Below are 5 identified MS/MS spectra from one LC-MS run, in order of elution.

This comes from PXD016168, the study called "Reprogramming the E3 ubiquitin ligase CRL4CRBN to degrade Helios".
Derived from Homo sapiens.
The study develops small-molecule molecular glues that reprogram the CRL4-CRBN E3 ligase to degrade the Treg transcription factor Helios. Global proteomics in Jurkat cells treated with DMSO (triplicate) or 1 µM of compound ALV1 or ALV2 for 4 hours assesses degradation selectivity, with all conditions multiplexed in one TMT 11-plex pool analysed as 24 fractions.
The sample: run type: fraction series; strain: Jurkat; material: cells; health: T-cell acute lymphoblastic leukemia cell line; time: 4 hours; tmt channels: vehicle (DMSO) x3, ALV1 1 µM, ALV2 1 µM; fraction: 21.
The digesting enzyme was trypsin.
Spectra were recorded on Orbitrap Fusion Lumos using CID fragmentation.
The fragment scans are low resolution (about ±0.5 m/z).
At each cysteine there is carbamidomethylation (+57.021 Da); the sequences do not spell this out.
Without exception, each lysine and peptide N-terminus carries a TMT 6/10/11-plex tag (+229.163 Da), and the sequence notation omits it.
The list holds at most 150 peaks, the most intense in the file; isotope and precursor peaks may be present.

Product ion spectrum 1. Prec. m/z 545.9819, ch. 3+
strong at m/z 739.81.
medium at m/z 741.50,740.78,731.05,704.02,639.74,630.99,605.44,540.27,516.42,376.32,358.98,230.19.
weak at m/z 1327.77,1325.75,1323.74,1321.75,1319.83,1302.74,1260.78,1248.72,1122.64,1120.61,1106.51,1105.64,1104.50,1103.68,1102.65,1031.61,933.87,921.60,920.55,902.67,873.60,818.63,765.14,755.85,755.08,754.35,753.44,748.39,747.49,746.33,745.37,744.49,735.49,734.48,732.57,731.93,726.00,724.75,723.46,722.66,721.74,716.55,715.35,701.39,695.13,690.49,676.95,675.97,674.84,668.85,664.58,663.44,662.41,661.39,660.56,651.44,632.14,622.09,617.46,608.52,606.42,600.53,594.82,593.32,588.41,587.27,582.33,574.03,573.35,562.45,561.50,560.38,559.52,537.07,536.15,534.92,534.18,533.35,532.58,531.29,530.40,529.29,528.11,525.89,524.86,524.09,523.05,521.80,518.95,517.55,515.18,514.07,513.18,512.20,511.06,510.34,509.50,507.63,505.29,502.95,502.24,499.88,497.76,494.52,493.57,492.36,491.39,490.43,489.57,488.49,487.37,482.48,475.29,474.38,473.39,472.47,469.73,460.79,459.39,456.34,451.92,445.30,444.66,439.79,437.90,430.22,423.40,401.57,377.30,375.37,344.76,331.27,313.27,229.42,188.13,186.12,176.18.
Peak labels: 376.32 y(1), 491.39 y(2), 605.44 y(3), 734.48 y(4), 920.55 y(5), 639.74 y(6)^2, 716.55 b(2), 516.42 b(4)^2, 573.35 b(5)^2, 630.99 b(6)^2, 358.98 b(2)^2 or y(4)-H2O^2, 540.27 precursor-H2O^3, 377.30 y(1)+i, 492.36 y(2)+i, 606.42 y(3)+i, 735.49 y(4)+i, 921.60 y(5)+i
Peptide: EKWENDK
Confidence: almost certain
Modified residues: only the fixed ones
Precursor error: +0.1 ppm
Explained intensity: 31%
Precursor neutral mass: 1634.924 Da

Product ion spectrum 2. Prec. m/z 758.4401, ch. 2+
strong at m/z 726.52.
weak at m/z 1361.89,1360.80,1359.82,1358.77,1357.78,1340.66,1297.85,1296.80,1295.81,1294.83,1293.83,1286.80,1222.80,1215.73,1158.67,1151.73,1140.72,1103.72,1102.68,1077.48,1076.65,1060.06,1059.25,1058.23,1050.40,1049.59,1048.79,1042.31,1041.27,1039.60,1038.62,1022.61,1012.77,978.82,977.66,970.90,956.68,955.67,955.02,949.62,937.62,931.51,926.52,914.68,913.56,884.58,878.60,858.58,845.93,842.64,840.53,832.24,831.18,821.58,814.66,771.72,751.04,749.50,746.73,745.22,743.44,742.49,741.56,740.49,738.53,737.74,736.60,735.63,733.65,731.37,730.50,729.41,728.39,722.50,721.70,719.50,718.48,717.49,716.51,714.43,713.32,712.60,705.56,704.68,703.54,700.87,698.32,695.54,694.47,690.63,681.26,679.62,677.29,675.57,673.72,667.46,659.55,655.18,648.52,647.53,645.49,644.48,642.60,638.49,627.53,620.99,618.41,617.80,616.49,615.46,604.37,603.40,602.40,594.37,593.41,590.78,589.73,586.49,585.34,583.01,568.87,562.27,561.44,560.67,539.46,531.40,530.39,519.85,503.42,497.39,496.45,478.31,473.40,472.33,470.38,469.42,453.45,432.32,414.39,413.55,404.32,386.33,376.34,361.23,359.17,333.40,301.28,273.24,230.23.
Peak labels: 955.67 y(6), 414.39 b(2), 561.44 b(3), 562.27 b(3)+i, 956.68 y(6)+i
Peptide: AIM(+15.99)PYGVYK
Confidence: highly likely
Modified residues: oxidation on M3
Precursor error: +5.5 ppm
Explained intensity: 7%
Precursor neutral mass: 1514.866 Da

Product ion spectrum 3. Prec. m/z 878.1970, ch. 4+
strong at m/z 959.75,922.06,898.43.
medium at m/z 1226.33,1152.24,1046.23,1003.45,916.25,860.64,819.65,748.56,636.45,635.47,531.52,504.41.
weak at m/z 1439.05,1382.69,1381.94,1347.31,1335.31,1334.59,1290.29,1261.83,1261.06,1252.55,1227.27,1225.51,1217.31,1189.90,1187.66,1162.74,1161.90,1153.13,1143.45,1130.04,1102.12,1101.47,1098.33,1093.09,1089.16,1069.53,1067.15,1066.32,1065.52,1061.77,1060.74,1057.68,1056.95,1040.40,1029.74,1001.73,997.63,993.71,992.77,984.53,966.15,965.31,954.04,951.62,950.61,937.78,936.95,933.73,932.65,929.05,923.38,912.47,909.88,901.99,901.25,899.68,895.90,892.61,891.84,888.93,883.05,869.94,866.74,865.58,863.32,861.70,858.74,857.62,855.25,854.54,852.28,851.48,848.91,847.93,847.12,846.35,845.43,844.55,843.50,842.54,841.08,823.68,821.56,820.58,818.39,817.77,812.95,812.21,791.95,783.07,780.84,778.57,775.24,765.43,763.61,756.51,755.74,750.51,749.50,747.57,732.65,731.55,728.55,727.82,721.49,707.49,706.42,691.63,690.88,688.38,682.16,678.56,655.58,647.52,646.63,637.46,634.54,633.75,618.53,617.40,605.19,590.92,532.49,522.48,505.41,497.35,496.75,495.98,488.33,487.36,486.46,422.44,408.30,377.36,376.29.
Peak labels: 504.41 y(2), 635.47 y(3), 748.56 y(4), 932.65 y(6), 706.42 b(6), 843.50 b(7), 422.44 b(7)^2, 495.98 b(8)^2, 531.52 b(9)^2, 755.74 b(13)^2, 817.77 b(20)^3, 486.46 y(2)-H2O, 731.55 y(4)-NH3, 376.29 y(1) or a(2), 819.65 y(5) or b(14)^2, 1225.51 y(18)^2 or b(20)^2, 505.41 y(2)+i, 636.45 y(3)+i, 707.49 b(6)+i, 749.50 y(4)+i, 844.55 b(7)+i, 933.73 y(6)+i
Peptide: SSSGSAHFAFTAEQYQQHQQQLALMQK
Confidence: almost certain
Modified residues: only the fixed ones
Precursor error: +0.7 ppm
Explained intensity: 23%
Precursor neutral mass: 3508.759 Da

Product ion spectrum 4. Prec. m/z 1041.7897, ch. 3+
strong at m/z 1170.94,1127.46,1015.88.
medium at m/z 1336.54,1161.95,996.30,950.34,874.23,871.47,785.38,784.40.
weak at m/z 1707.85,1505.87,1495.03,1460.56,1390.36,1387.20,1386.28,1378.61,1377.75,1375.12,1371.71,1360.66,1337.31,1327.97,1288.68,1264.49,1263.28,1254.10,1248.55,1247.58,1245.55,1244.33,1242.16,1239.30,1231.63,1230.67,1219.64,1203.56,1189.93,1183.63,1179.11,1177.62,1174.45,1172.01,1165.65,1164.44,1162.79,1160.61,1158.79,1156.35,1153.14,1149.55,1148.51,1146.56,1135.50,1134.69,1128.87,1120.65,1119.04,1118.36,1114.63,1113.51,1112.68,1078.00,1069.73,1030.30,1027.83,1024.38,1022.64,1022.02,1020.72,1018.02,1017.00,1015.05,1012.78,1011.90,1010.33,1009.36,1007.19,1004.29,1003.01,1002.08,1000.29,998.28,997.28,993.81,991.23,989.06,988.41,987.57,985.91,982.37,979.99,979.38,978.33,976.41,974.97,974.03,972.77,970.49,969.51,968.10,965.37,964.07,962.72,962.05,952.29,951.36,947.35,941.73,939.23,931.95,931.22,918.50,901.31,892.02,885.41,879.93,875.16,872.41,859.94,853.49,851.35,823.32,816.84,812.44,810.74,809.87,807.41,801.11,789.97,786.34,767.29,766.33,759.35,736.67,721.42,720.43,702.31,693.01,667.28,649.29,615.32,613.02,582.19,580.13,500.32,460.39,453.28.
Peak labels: 784.40 y(7), 871.47 y(8), 1148.51 y(10), 759.35 b(5), 987.57 b(8), 693.01 b(11)^2, 809.87 b(13)^2, 874.23 b(14)^2, 931.22 b(15)^2, 1127.46 b(18)^2, 1170.94 b(19)^2, 1336.54 b(22)^2, 766.33 y(7)-H2O, 853.49 y(8)-H2O, 801.11 b(13)-H2O^2, 1161.95 b(19)-H2O^2 or b(19)-NH3^2, 767.29 y(7)-H2O+i, 785.38 y(7)+i, 872.41 y(8)+i, 1149.55 y(10)+i
Peptide: DDGELGGNFLHSFQNDNYSPSM(+15.99)TM(+15.99)SV
Confidence: almost certain
Modified residues: oxidation on M22 and oxidation on M24
Precursor error: +1.2 ppm
Explained intensity: 49%
Precursor neutral mass: 3122.347 Da

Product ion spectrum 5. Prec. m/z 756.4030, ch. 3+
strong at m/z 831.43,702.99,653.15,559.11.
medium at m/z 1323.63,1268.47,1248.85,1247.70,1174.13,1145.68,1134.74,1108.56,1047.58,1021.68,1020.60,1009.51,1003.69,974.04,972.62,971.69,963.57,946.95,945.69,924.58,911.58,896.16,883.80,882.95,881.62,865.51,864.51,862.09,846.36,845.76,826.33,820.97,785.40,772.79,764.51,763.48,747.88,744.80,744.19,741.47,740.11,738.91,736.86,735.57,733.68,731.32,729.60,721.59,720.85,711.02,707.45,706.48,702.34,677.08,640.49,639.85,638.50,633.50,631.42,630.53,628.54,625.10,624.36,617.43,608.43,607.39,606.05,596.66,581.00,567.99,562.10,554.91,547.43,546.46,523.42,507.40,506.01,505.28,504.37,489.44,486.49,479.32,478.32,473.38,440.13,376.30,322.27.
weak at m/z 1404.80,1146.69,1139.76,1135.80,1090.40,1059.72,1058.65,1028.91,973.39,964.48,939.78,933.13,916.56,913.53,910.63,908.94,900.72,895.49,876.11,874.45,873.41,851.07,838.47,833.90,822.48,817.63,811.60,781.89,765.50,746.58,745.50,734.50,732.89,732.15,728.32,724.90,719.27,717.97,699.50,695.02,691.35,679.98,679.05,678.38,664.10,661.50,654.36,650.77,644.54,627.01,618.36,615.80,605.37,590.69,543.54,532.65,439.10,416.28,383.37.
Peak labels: 322.27 y(2), 607.39 y(5), 706.48 y(6), 763.48 y(7), 864.51 y(8), 963.57 y(9), 1020.60 y(10), 717.97 y(14)^2, 1134.74 b(8), 1247.70 b(9), 624.36 b(9)^2, 653.15 b(10)^2, 702.34 b(11)^2, 745.50 y(7)-H2O, 772.79 b(13)-H2O^2, 478.32 y(4) or b(2), 831.43 y(16)^2 or b(14)^2, 608.43 y(5)+i, 865.51 y(8)+i, 1135.80 b(8)+i
Peptide: M(+15.99)TQNIETALGVTGVEGVFR
Confidence: almost certain
Modified residues: oxidation on M1
Precursor error: +1.8 ppm
Explained intensity: 22%
Precursor neutral mass: 2266.187 Da